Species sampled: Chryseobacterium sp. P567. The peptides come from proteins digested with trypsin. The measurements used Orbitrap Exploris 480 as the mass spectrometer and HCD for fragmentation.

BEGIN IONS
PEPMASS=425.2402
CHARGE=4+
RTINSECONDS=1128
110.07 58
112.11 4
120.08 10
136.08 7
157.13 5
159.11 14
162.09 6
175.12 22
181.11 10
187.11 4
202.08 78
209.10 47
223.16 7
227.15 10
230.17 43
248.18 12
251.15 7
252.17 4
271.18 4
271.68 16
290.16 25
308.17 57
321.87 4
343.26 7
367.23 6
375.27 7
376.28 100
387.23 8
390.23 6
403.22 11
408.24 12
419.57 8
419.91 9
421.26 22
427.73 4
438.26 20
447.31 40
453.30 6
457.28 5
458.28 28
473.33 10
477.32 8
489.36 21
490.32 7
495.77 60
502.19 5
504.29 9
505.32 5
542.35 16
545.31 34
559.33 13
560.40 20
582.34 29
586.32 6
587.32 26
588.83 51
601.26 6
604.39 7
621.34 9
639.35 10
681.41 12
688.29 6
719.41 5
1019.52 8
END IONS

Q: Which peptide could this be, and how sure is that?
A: HAVLTSVDRDDLK[+229.1629]
Confidence: 0.99

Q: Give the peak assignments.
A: 376.28 [y1]; 489.36 [y2]; 604.39 [y3]; 719.41 [y4]; 438.26 [y5++]; 495.77 [y6++]; 545.31 [y7++]; 588.83 [y8++]; 639.35 [y9++]; 209.10 [b2]; 308.17 [b3]; 421.26 [b4]; 290.16 [b3-H2O]; 504.29 [b5-H2O]; 181.11 [a2]; 159.11 [internal-SV-CO]; 187.11 [internal-SV]; 502.19 [internal-DRDD]; 110.07 [imm H]; 230.17 [cleaved tag]

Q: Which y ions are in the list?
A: y1, y2, y3, y4, y5, y6, y7, y8 and y9.

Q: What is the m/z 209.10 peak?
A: The peak at m/z 209.10 comes from b2, that is, the first 2 residues (HA), charge 1+.

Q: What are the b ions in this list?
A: b2, b3 and b4.

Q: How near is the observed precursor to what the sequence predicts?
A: Taking 425.2400 as the calculated m/z, the error equals +0.4 ppm.